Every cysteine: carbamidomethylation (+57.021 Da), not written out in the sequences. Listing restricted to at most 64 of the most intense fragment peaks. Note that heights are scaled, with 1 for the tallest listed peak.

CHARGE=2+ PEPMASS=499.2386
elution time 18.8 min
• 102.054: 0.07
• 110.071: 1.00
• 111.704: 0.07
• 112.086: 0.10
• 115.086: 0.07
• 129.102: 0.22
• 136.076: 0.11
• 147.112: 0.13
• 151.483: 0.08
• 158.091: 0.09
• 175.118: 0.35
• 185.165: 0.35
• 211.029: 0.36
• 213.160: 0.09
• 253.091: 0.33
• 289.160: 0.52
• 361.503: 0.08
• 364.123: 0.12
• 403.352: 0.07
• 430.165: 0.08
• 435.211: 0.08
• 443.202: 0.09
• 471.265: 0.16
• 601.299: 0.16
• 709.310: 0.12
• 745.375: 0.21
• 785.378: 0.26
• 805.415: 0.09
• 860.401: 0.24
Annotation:
y1	175.118
y2	289.160
y6	745.375
y7	860.401
b2	253.091
b6	709.310
y1-NH3	158.091
b3-H2O	364.123
int. VL-CO	185.165
int. VL	213.160
Imm-E	102.054
Imm-H	110.071
Imm-R-NH3	112.086
First choice: HDEVLDNR
Reliability: 0.95
Formula: C40H64N14O16 | Mass error: +0.2 ppm | Matched intensity: 63% | Bonds covered: 4 of 7 | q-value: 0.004 | Precursor neutral mass: 996.463 Da | Order not fixed by the main ion series: E3-D6

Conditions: The proteins were cleaved with trypsin. Tandem mass spectra were obtained on Q Exactive HF-X.